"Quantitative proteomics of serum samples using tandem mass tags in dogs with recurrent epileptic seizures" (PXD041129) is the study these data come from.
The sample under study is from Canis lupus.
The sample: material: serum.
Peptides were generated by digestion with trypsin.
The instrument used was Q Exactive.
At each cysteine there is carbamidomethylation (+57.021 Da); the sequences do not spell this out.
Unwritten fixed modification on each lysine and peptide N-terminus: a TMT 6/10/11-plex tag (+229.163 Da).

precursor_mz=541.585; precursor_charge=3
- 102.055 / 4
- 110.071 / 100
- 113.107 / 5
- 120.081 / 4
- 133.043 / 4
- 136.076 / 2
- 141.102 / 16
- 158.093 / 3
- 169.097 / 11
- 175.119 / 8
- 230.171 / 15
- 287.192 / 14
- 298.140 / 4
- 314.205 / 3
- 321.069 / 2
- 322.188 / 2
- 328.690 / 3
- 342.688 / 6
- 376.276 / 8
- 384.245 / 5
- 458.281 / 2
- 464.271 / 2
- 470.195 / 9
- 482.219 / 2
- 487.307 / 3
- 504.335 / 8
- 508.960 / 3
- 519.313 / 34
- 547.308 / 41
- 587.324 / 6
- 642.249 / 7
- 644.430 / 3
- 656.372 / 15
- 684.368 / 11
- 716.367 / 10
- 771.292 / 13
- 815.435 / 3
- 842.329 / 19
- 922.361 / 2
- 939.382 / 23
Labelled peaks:
* 110.071 = immonium H
* 547.308 = b3
* 519.313 = a3
* 939.382 = y7
* 842.329 = y6
* 141.102 = internal-PA-CO
* 230.171 = tag ion
* 656.372 = a4
* 287.192 = b1
* 771.292 = y5
* 169.097 = internal-PA
* 684.368 = b4
* 470.195 = y7++
* 175.119 = y1
* 642.249 = y4
* 342.688 = b4++
* 384.245 = b2
* 120.081 = immonium F
* 133.043 = immonium C(cam)
* 102.055 = immonium E
* 298.140 = internal-PAE
* 158.093 = y1-NH3
* 136.076 = immonium Y
* 322.188 = y2
* 922.361 = y7-NH3
* 321.069 = internal-CC
* 482.219 = y3
Plausible peptides:
1. GPYHPAECCFR | 99%
PTMs: only the fixed ones; Chemical formula: C68[13C]4H104N19[15N]O19S2; Theoretical neutral mass: 1621.7333 Da; Matched intensity: 87%; Bond coverage: 10 of 10; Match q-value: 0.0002